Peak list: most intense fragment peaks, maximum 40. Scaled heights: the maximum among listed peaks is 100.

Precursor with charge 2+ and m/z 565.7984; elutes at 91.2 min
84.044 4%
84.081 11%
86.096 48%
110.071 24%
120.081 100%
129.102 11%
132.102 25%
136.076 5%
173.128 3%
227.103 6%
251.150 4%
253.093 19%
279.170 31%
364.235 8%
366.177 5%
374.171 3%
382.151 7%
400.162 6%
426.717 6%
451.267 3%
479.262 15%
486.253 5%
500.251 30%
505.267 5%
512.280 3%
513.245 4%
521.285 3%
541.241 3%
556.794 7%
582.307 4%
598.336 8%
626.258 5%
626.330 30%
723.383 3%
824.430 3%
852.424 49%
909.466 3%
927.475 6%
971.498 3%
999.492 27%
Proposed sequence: LLHDFPEFL
Est. probability: 0.99
Molecular formula: C56H79N11O14; Theoretical neutral mass: 1129.5808 Da; Precursor error: +1.3 ppm; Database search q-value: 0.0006; Source protein: CCR4-NOT transcription complex subunit 1 (CNOT1, A5YKK6); Precursor neutral mass: 1129.582 Da
Explained peaks:
132.102 → y1
279.170 → y2
505.267 → y4
364.235 → b3
479.262 → b4
626.330 → b5
723.383 → b6
852.424 → b7
426.717 → b7++
999.492 → b8
500.251 → b8++
451.267 → a4
598.336 → a5
824.430 → a7
971.498 → a8
556.794 → precursor-H2O++
227.103 → int. PE
251.150 → int. LH
253.093 → int. HD
366.177 → int. LHD
374.171 → int. FPE
400.162 → int. HDF
513.245 → int. LHDF
84.044 → E-H2O immonium
86.096 → L/I immonium
110.071 → H immonium
120.081 → F immonium

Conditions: Species of origin: Homo sapiens. Experimental condition: run type: fraction series; strain: SK-N-MC expressing HLA-A*02:01; material: cells; health: Ewing sarcoma; treatment: interferon gamma; dose: 100 IU/mL; time: 24 h; extract: HLA class I peptides (bb7.2 immunoprecipitation); fraction: 8. These are peptides measured without any protease digest. Fragmentation was carried out by HCD, with Orbitrap Fusion as the instrument.